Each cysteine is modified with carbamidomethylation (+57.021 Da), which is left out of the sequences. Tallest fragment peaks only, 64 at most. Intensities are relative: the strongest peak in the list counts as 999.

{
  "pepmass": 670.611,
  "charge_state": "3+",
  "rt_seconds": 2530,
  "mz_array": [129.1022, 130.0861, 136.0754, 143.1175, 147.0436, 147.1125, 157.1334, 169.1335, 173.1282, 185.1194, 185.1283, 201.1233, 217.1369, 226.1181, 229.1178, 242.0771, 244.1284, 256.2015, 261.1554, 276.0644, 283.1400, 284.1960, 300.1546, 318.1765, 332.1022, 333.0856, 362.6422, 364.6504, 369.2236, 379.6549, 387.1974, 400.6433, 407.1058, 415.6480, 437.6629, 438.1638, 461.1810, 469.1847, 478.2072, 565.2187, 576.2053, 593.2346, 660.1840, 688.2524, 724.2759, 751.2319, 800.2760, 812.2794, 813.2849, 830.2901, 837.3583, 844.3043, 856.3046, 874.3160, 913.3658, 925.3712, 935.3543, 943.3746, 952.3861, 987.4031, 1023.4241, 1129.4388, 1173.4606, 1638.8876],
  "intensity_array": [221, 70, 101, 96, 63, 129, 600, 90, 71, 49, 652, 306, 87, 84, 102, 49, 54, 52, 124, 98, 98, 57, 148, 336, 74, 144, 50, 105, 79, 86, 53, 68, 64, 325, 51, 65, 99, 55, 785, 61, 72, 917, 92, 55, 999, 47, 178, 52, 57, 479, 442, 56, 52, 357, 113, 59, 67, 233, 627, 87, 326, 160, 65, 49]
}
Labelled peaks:
y1 +K	147.1125
y2 +N	261.1554
y3 +G	318.1765
y4 +C	478.2072
y5 +D	593.2346
y6 +M	724.2759
y6 2+	362.6422
y7 +L	837.3583
y8 +D	952.3861
y9 +A	1023.4241
y12 2+ +AD[Cation:Fe]I	688.2524
y14 2+ +SY	813.2849
b2 +LA	185.1283
b3 +V	284.1960
b8	874.3160
b9 +I	987.4031
b11 +AD	1173.4606
y1-H2O	129.1022
y1-NH3	130.0861
y2-NH3	244.1284
y4-NH3	461.1810
y5-NH3	576.2053
y8-NH3	935.3543
b8-H2O	856.3046
a2	157.1334
a3	256.2015
internal-VT-CO	173.1282
internal-VT	201.1233
internal-DL	229.1178
internal-DC	276.0644
internal-IAD	300.1546
internal-CGN	332.1022
internal-DCG	333.0856
internal-MDC	407.1058
Y immonium	136.0754
Best match: LAVTSYADIADLMDCGNK, carrying an iron(III) ion in place of three protons (+52.911 Da) at an undetermined site
How sure: very likely
Taxon: Homo sapiens | Measured neutral mass: 2008.811 Da

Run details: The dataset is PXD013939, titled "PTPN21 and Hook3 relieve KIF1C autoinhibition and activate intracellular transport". The sample is from Homo sapiens. Crosslinking mass spectrometry of purified recombinant human KIF1C-GFP to probe intramolecular autoinhibitory contacts between motor domain and stalk. KIF1C was crosslinked alone at physiological salt, alone at high salt, or together with the PTPN21 FERM domain, using BS3 or EDC crosslinkers. Purified KIF1C-GFP (with or without PTPN21-FERM) crosslinked with BS3 or EDC/sulfo-NHS, quenched, reduced, alkylated, trypsin digested, C18 stage-tip desalted; nano LC-MS/MS on Orbitrap Fusion, HCD, top speed mode. Experimental condition: material: purified recombinant KIF1C-GFP; treatment: none (KIF1C alone); salt: 150 mM NaCl. Protease used: trypsin. Measured on Orbitrap Fusion.